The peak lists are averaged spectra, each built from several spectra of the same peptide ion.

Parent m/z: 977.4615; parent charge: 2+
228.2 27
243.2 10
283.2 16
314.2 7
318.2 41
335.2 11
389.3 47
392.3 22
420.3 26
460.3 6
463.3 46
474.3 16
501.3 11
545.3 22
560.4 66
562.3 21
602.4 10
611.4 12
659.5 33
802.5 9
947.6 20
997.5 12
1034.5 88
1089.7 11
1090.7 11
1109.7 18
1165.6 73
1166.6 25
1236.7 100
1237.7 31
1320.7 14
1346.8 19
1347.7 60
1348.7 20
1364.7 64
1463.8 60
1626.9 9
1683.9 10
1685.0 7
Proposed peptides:
#1 AGAAGYVQAMSQC(+57.02)VGDLGAK: confident
Modified residues: carbamidomethylation on C13 | Molecular formula: C81H132N24O28S2 | Calculated monoisotopic mass: 1952.9084 Da | Matched intensity: 71% | Backbone bonds with an ion: 10 of 19
Annotation: y6 = 560.4, y7 = 659.5, y9 = 947.6, y10 = 1034.5, y11 = 1165.6, y12 = 1236.7, y13 = 1364.7, y14 = 1463.8, y15 = 1626.9, y16 = 1683.9, y8-17 = 802.5, y13-18 = 1346.8, y13-17 = 1347.7, b6-17 = 474.3, a4 = 243.2, a6 = 463.3, a7 = 562.3, y11 isotope = 1166.6, y12 isotope = 1237.7, y13-17 isotope = 1348.7, y16 isotope = 1685.0

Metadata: The biological material was derived from Zea mays. Method used for fragmentation: HCD. The fragment scans are low resolution (about ±0.5 m/z).